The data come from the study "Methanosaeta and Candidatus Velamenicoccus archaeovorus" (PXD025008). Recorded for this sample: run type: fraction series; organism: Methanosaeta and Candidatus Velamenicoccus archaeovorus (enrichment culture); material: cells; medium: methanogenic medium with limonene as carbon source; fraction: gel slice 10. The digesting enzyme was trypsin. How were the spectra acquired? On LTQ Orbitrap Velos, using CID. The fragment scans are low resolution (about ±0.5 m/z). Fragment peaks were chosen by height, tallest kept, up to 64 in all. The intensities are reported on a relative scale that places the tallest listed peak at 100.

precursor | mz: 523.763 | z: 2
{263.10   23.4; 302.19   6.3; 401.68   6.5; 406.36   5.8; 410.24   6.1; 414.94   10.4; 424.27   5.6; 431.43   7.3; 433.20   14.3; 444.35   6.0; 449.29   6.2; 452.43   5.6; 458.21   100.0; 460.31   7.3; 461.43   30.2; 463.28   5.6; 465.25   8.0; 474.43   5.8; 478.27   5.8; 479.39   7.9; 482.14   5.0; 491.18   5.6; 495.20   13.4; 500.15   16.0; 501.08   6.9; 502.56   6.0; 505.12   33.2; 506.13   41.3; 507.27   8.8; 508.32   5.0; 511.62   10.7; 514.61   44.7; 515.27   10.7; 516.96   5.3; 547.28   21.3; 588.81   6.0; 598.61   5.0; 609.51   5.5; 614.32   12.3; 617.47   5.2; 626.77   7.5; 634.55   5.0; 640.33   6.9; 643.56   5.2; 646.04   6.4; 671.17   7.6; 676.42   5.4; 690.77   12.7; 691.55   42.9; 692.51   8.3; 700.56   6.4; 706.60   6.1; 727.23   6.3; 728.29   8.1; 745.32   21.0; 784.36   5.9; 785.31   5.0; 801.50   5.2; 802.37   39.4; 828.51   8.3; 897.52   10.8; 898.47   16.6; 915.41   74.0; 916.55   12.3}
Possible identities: {"EQLENMGLL": "firm, 99%"}
PTMs: none; Molecular formula: C44H75N11O16S; Theoretical neutral mass: 1045.5114 Da; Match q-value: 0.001; Precursor neutral mass: 1045.511 Da
Fragment annotation:
m/z 302.19: y3
m/z 433.20: y4
m/z 482.14: b4-H2O
m/z 500.15: b4
m/z 501.08: b4 iso1
m/z 514.61: parent-H2O^2
m/z 547.28: y5
m/z 614.32: b5
m/z 676.42: y6
m/z 727.23: b6-H2O
m/z 728.29: b6-NH3
m/z 745.32: b6
m/z 784.36: b7-H2O
m/z 802.37: b7
m/z 898.47: b8-NH3
m/z 915.41: b8
m/z 916.55: b8 iso1